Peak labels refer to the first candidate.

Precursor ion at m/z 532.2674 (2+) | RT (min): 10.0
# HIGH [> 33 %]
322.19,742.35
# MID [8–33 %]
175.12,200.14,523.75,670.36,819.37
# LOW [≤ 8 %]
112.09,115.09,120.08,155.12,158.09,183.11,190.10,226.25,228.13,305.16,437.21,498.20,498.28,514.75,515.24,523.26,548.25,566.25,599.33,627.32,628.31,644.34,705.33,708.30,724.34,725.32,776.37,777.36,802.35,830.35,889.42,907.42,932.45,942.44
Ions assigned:
y1+ +R 175.12
y2+ +F 322.19
y3+ +D 437.21
y4+ +E 566.25
b2+ +NL 228.13
b4+ +NR 498.28
b5+ +E 627.32
b6+ +D 742.35
b7+ +F 889.42
y1-NH3+ 158.09
y2-NH3+ 305.16
y4-H2O+ 548.25
y5-NH3+ 705.33
y6-NH3+ 819.37
y7-NH3+ 932.45
b6-H2O+ 724.34
b6-NH3+ 725.32
a2+ 200.14
a5+ 599.33
prec-H2O++ 523.26
prec-NH3++ 523.75
immonium R-NH3 112.09
immonium F 120.08
Call: NLNREDFR (confident)
Modified residues: none
Calculated monoisotopic mass: 1062.5207 Da
Matched intensity: 86%
Bonds covered: 5 of 7
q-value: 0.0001
Observed mass: 1062.520 Da
Stretches of unproven order: N1-L2, N3-R4

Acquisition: Protease for the digest: trypsin. Acquired on Orbitrap Exploris 480.